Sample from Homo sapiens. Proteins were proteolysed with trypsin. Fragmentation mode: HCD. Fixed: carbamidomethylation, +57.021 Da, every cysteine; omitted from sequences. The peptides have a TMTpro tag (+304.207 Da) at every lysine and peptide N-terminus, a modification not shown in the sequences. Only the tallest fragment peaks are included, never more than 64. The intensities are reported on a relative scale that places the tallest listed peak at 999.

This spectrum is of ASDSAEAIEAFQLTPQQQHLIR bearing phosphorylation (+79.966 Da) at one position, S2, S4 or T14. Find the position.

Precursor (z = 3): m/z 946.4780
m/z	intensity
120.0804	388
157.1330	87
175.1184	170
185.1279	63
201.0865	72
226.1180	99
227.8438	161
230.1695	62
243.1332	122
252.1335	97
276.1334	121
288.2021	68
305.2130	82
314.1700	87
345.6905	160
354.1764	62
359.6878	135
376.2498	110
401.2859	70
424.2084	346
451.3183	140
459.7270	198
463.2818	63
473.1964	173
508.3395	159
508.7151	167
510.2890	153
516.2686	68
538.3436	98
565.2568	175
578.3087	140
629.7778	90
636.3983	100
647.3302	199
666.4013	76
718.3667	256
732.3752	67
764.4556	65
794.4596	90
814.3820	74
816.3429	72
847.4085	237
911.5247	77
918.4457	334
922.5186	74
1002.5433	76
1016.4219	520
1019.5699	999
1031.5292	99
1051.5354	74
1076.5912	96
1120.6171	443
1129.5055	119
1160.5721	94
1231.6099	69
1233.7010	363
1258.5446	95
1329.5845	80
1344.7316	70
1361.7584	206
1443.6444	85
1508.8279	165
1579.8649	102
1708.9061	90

b2 at 463.2818 and b3 at 578.3087 can be explained by S4 but not by S2. b7 at 1016.4219, y9 at 1120.6171 and y10 at 1233.7010 can be explained by S4 but not by T14. The modification is located at S4, i.e. ASDS[Phospho]AEAIEAFQLTPQQQHLIR.

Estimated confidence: 99%
Ions assigned: 120.08 Imm-F | 157.13 internal AI-CO | 175.12 y1 | 185.13 internal AI | 201.09 internal AE | 226.12 internal PQ | 243.13 internal IE | 276.13 internal FQ | 288.20 y2 | 305.21 tag ion | 314.17 internal EAI | 354.18 internal PQQ | 376.25 b1 | 401.29 y3 | 463.28 b2 | 510.29 y8++ | 538.34 y4 | 578.31 b3 | 647.33 b4-H3PO4 | 666.40 y5 | 718.37 b5-H3PO4 | 732.38 internal PQQQHL | 794.46 y6 | 816.34 b5 | 847.41 b6-H3PO4 | 918.45 b7-H3PO4 | 922.52 y7 | 1002.54 y8-NH3 | 1016.42 b7 | 1019.57 y8 | 1031.53 b8-H3PO4 | 1120.62 y9 | 1129.51 b8 | 1160.57 b9-H3PO4 | 1233.70 y10 | 1258.54 b9 | 1329.58 b10 | 1344.73 y11-NH3 | 1361.76 y11 | 1508.83 y12 | 1579.86 y13 | 1708.91 y14